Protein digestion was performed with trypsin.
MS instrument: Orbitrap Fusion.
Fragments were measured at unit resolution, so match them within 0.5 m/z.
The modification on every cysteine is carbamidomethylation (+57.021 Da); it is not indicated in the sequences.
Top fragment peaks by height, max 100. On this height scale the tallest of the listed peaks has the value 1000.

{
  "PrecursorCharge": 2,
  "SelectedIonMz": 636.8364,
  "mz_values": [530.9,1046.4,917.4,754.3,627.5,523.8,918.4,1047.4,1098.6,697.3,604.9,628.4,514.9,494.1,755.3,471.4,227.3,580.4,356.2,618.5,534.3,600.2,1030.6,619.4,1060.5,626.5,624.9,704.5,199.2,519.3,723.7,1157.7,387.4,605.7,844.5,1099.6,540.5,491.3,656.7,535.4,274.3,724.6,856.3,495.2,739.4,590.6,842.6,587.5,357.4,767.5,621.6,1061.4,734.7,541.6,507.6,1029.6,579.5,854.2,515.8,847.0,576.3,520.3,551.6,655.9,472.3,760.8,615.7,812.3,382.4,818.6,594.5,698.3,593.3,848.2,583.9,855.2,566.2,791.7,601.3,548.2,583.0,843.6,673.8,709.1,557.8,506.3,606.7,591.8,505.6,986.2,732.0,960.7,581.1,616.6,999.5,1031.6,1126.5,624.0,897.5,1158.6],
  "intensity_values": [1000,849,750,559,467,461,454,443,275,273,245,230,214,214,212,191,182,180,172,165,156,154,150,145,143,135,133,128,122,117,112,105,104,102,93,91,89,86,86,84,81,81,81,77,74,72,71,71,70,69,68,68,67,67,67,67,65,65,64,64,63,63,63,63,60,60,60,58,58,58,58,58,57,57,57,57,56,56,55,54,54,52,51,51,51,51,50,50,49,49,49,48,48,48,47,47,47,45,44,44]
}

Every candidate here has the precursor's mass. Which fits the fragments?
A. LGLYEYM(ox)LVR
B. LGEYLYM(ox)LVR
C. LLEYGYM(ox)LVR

(C)
Matched b and y ions by option: 11 for A, 10 for B and 16 for C.

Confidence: secure, 99%
Interpreted peaks:
y2: 274.3
y4: 534.3
y5: 697.3
y6: 754.3
y7: 917.4
y8: 1046.4
y8²⁺: 523.8
y9²⁺: 580.4
b2: 227.3
b3: 356.2
b4: 519.3
b5: 576.3
b6: 739.4
b8: 999.5
b9: 1098.6
a2: 199.2
a4: 491.3
precursor-H2O²⁺: 627.5
y5 M+1: 698.3
y6 M+1: 755.3
y7 M+1: 918.4
y8 M+1: 1047.4
b9 M+1: 1099.6